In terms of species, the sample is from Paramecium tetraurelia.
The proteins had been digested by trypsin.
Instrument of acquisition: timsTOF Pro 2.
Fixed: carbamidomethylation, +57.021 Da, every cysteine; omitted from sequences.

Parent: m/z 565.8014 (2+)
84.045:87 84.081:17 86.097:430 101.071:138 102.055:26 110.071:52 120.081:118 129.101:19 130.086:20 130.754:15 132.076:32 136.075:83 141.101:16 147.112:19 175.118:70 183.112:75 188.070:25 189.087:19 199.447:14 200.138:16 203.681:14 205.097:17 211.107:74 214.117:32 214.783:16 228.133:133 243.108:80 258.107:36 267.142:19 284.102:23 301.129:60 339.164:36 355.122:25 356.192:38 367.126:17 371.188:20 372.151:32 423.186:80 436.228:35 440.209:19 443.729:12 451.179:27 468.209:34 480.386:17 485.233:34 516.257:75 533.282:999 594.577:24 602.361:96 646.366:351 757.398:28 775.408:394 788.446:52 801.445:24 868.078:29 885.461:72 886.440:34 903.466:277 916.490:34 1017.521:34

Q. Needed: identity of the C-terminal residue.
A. That is arginine (R).

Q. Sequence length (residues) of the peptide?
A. The peptide has 9 residues.

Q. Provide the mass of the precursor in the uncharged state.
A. 1129.588 Da, where the mass equals 2 times (m/z − 1.00728).

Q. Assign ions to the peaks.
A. 175.118: y1+ +R, 436.228: y3+ +NF, 533.282: y4+ +P, 267.142: y4++, 646.366: y5+ +I, 775.408: y6+ +E, 903.466: y7+ +Q, 228.133: b2+ +LN, 356.192: b3+ +Q, 485.233: b4+ +E, 516.257: y4-NH3+, 757.398: y6-H2O+, 885.461: y7-H2O+, 886.440: y7-NH3+, 211.107: b2-NH3+, 339.164: b3-NH3+, 468.209: b4-NH3+, 200.138: a2+, 243.108: NQ internal, 258.107: QE internal, 372.151: NQE internal, 84.045: E-H2O immonium, 86.097: L/I immonium, 101.071: Q immonium, 102.055: E immonium, 120.081: F immonium

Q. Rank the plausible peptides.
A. LNQEIPNFR 99%

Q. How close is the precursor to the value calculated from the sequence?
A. Calculation gives m/z 565.8013, hence an error of +0.2 ppm.

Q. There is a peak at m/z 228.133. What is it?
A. What appears at m/z 228.133 is b2+, namely the first 2 residues (LN), charge 1+.